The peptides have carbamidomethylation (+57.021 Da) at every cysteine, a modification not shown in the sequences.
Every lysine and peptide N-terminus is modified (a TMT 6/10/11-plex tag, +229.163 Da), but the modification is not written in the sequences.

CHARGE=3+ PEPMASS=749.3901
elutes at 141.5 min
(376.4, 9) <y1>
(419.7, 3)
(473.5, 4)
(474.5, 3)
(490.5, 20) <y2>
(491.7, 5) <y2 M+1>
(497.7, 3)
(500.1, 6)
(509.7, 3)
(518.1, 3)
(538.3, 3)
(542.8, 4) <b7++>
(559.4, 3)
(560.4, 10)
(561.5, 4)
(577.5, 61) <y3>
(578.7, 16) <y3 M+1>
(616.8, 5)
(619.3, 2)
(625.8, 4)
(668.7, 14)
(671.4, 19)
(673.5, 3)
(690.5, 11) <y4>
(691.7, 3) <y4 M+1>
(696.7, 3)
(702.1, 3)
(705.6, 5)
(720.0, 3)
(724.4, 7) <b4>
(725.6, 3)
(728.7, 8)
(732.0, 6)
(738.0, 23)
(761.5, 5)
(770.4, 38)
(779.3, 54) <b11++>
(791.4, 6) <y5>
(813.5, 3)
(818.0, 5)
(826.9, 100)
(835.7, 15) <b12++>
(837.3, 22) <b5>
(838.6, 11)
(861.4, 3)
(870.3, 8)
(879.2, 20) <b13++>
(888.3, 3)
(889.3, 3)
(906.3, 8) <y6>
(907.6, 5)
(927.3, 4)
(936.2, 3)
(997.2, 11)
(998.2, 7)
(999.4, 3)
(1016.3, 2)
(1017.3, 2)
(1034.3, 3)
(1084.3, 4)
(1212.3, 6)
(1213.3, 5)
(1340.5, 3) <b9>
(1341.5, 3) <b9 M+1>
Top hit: IMSYICSQQDTLSNK
ID confidence: near certain, 99%
Other possibilities: n/a
PTMs: only the fixed ones
Formula: C90[13C]8H162N22[15N]2O31S2
Calculated monoisotopic mass: 2245.1488 Da
Mass error: -0.2 ppm
Share of listed intensity explained: 41%
Cleavages seen: 9 of 14
Source protein: Alpha-fetoprotein (AFP, P02771)
Residues: 284-298
Protein's organism: Homo sapiens
Measured neutral mass: 2245.148 Da
Residues the ladder does not order: I1-Y4, C6-S7

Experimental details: The material is from Homo sapiens. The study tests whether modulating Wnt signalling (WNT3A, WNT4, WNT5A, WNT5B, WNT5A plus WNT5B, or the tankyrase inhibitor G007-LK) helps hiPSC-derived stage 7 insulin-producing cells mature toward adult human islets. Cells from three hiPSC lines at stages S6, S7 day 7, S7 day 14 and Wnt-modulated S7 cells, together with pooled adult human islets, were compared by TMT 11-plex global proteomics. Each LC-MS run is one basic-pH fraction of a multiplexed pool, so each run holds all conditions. The sample: run type: fraction series; material: hiPSC-derived pancreatic endocrine cells and adult pancreatic islets (mixed in TMT pool); extract: basic pH reversed-phase peptide fraction. Proteolysis: trypsin. Data were collected with CID fragmentation on Orbitrap Fusion. Fragment m/z values are accurate only to about 0.5.